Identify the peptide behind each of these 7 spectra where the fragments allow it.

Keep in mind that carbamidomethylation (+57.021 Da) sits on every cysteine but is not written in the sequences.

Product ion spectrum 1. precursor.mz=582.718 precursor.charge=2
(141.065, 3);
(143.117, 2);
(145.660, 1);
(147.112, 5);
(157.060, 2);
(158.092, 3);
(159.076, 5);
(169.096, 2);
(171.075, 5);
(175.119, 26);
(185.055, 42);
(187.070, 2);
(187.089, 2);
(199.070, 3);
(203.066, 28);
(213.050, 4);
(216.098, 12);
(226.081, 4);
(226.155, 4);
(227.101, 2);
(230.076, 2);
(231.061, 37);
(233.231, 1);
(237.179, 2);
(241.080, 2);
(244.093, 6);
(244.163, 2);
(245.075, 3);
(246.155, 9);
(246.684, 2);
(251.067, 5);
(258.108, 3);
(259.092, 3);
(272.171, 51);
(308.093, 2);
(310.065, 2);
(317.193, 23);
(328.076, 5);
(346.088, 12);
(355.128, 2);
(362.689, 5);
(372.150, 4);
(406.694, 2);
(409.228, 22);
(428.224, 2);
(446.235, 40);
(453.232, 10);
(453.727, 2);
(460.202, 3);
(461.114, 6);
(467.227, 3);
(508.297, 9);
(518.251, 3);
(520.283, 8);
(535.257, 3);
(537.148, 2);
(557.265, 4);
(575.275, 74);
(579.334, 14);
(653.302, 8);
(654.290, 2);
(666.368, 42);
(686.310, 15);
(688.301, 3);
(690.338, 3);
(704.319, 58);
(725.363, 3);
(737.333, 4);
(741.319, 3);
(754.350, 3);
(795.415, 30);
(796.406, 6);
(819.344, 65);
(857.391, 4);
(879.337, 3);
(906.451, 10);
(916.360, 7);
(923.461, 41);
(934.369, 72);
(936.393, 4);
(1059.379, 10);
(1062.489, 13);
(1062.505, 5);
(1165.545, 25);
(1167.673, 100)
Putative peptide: N(+0.98)DDDEEEAAR, 0.98
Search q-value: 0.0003; Taxon: Homo sapiens; Residues whose order the peaks leave open: N1-D2
Annotated peaks: y5 575.275, y8 934.369, y7 819.344, y6 704.319, y4 446.235, b2 231.061, a2 203.066, y1 175.119, y3 317.193, y6-H2O 686.310, b3 346.088, y2 246.155, y8-H2O 916.360, b4 461.114, b3-H2O 328.076, y5-H2O 557.265, b2-H2O 213.050, y1-NH3 158.092, internal-DE 245.075, internal-EE 259.092, internal-EE-H2O 241.080, y4-H2O 428.224

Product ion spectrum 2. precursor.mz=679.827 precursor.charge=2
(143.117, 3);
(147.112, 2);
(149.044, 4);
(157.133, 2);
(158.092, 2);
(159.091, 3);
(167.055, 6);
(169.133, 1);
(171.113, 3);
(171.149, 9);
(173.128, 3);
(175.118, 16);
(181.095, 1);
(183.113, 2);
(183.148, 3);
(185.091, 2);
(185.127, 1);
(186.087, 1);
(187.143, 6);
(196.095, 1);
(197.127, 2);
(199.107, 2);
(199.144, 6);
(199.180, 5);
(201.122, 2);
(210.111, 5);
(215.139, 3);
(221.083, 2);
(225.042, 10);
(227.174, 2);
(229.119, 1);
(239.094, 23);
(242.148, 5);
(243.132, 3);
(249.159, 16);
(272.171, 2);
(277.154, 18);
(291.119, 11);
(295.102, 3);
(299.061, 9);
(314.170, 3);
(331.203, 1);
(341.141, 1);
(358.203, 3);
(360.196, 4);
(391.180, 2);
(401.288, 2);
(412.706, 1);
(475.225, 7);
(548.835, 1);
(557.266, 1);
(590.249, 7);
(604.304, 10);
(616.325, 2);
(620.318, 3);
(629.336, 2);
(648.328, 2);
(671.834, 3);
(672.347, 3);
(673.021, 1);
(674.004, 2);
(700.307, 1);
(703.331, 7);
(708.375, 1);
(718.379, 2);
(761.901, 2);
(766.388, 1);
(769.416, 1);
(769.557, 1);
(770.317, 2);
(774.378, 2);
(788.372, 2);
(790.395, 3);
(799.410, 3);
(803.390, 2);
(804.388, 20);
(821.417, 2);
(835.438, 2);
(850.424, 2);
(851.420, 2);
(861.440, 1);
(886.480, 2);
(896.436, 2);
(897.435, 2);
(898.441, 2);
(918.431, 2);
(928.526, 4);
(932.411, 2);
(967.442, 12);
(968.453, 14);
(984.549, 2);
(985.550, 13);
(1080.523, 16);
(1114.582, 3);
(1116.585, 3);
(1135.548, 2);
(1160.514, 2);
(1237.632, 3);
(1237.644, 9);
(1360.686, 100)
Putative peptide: unassigned

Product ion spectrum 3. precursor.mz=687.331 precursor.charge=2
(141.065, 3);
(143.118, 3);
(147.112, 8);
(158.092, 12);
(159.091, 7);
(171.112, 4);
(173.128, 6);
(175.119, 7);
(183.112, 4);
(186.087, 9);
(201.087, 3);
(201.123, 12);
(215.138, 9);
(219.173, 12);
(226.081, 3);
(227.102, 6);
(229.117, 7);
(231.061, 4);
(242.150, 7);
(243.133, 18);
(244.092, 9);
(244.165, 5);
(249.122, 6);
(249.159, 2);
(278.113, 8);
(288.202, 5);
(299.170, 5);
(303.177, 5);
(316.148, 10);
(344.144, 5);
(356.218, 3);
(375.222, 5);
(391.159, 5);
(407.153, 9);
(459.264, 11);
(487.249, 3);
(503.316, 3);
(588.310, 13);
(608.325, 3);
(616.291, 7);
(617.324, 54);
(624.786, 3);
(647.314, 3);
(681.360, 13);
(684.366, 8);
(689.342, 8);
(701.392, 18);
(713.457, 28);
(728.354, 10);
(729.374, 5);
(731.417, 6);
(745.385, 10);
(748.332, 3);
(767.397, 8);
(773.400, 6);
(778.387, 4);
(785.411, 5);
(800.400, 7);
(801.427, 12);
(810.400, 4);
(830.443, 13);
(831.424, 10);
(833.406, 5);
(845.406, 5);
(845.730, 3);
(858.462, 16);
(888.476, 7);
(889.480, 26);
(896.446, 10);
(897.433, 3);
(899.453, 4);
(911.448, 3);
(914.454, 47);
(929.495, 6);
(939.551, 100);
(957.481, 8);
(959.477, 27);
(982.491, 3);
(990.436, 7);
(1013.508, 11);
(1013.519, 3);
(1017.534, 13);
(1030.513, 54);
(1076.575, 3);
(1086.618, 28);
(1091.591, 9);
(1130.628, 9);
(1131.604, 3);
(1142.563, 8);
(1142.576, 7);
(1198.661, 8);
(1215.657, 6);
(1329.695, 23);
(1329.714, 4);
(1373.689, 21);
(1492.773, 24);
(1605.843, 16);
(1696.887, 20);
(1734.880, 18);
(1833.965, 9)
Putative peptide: DN(+0.98)LAEELEGVAGR, 0.99
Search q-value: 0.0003; Taxon: Homo sapiens; Residues whose order the peaks leave open: D1-N2, G9-V10, A11-G12
Annotated peaks: y10 1030.513, y9 959.477, y7 701.392, y8 830.443, y6 588.310, y1-NH3 158.092, y5 459.264, a3 316.148, y7-NH3 684.366, y1 175.119, y3 303.177, b3 344.144, b2 231.061

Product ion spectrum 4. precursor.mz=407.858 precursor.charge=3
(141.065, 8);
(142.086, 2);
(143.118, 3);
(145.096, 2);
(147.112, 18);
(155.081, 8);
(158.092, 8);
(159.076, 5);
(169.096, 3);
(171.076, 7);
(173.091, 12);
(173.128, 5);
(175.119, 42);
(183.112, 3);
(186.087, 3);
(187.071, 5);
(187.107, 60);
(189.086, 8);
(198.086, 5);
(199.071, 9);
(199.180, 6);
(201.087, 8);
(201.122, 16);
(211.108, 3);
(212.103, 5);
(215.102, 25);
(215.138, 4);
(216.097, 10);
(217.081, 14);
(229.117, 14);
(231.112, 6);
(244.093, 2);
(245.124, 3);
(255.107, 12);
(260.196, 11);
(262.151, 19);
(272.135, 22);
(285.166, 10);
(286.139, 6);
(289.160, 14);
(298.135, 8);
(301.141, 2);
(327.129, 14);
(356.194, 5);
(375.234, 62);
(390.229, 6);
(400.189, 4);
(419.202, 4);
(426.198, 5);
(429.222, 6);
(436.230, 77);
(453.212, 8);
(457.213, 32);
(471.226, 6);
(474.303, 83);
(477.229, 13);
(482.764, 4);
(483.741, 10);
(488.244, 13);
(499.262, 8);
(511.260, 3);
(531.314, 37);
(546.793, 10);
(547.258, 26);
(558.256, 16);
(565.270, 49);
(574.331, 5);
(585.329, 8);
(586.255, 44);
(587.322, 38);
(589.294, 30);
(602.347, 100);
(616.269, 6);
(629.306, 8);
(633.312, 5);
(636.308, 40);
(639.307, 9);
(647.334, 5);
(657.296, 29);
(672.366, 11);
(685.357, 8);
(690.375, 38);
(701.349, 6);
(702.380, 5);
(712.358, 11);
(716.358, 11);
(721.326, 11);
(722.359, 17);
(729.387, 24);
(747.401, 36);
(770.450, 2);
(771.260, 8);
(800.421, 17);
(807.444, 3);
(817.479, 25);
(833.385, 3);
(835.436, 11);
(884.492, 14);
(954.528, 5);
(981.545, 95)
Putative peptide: DRQGEAEFNR, 0.99
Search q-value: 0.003; Taxon: Homo sapiens; Cleavage: one end was not made by the enzyme; Residues whose order the peaks leave open: D1-R2
Annotated peaks: y3 436.230, y4 565.270, b5 586.255, y1 175.119, y5 636.308, b4 457.213, b6 657.296, y4-H2O 547.258, b2 272.135, y2 289.160, b2-NH3 255.107, y1-NH3 158.092, internal-RQGE 471.226, a4 429.222, y3-NH3 419.202, b3 400.189

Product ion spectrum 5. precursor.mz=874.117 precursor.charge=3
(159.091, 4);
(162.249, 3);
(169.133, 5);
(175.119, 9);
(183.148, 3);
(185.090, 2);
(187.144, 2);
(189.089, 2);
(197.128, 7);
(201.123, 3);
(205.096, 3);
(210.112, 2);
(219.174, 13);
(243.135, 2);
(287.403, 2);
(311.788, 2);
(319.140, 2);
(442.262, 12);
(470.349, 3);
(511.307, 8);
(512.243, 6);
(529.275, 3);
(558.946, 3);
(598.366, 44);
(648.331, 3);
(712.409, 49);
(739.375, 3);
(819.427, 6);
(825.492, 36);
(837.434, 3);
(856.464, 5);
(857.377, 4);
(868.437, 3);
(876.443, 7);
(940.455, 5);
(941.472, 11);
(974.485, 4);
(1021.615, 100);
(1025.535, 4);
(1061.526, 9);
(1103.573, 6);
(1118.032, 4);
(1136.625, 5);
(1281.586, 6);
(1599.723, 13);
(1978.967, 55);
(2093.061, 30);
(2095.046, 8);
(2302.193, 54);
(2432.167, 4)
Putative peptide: FGNPLLVQDVESYDPVLNPVLNR plus a sodium ion in place of a proton (+21.982 Da), site not determined, 0.90
Taxon: Homo sapiens
Annotated peaks: y9 1021.615, y17 1978.967, y20 2302.193, y6 712.409, y5 598.366, y7 825.492, b14 1599.723, y1 175.119, y9^2 511.307, internal-PV 197.128, y15^2 876.443, b5-NH3 512.243, internal-PV-CO 169.133, y10 1136.625, y16^2 940.455, b5 529.275, p-NH3^3 868.437, b2 205.096, b3 319.140

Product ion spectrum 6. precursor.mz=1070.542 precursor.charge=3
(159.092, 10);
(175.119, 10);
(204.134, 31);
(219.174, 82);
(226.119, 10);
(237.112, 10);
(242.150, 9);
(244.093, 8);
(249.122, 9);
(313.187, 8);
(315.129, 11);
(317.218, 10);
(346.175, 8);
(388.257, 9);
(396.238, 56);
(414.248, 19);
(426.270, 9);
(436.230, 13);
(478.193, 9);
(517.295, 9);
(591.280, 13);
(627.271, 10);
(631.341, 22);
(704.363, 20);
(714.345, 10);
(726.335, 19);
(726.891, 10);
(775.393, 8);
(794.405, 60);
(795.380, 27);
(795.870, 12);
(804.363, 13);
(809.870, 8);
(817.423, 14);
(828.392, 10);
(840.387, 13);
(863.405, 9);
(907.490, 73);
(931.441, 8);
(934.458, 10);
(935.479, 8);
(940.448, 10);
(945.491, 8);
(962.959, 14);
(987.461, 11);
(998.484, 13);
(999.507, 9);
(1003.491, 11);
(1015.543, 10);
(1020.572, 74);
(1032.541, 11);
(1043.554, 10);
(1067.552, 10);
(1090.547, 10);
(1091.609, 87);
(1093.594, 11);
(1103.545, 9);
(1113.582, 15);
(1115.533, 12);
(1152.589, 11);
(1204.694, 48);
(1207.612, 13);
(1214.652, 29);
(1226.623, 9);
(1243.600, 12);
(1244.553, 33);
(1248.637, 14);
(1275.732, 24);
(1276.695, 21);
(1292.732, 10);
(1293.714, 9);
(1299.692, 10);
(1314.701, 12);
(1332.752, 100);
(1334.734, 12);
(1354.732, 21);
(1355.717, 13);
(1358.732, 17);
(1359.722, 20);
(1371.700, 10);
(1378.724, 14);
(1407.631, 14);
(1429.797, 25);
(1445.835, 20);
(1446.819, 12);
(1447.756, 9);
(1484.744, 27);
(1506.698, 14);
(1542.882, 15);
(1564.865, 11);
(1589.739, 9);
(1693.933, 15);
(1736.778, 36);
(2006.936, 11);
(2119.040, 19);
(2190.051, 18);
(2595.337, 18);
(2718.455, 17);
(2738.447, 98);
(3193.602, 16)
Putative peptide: NKDQEVNFQEYVTFLGALALIYNEALKG with a sodium ion in place of a proton (+21.982 Da); the site is not settled, 0.90
Taxon: Homo sapiens
Annotated peaks: y13 1332.752, y10 1091.609, y9 1020.572, y8 907.490, y7 794.405, y11 1204.694, y2 204.134, y12 1275.732, y6 631.341, y14 1445.835, y23 2595.337, b19 2190.051, y22^2 1248.637, internal-NEA 315.129, b2-NH3 226.119, b6 714.345, b7 828.392, y3 317.218, y4 388.257, internal-LGA 242.150, y5 517.295, internal-YNEA 478.193, internal-GALA 313.187

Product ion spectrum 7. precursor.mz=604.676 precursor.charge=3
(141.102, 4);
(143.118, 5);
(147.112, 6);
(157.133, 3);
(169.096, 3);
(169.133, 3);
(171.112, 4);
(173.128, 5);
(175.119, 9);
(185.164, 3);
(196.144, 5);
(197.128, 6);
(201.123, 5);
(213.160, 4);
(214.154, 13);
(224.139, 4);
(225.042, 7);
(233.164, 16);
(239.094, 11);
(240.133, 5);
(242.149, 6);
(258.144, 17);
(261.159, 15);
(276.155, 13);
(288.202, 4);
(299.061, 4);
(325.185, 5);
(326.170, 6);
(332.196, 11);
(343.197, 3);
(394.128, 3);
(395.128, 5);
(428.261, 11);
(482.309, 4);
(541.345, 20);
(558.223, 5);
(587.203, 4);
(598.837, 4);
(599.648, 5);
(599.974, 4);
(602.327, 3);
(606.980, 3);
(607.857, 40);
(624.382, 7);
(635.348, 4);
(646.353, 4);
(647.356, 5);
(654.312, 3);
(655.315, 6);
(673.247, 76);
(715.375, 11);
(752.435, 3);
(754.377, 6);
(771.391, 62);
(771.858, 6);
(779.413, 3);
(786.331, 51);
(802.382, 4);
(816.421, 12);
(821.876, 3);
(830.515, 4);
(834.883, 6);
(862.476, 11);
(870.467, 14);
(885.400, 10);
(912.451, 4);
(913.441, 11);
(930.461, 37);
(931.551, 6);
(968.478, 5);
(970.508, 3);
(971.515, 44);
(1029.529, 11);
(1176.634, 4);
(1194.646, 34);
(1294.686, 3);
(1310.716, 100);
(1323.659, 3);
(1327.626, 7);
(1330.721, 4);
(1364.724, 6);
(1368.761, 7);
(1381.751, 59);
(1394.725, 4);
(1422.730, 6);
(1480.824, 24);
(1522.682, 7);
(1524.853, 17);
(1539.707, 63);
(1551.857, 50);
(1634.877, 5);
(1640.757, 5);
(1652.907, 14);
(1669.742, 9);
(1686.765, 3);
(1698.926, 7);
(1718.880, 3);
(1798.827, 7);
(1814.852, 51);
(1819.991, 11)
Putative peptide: LFAVAPNQNLK(+14.02)EQGLR, 0.80; or another sequence or form, 0.20
Annotated peaks: y11 1310.716, y12 1381.751, y14 1551.857, y13 1480.824, a2 233.164, b2 261.159, b3 332.196, y1 175.119, y15 1698.926, internal-AVA 242.149, y12-NH3 1364.724, y2 288.202, y5 602.327

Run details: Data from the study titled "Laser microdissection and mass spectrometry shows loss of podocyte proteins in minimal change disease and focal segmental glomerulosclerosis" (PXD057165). Species: Homo sapiens. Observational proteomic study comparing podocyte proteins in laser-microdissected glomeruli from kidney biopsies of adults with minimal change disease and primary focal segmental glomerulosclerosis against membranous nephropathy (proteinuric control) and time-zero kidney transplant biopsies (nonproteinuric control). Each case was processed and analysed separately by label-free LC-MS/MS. Enzymatic digestion was performed using trypsin. Source instrument: Q Exactive.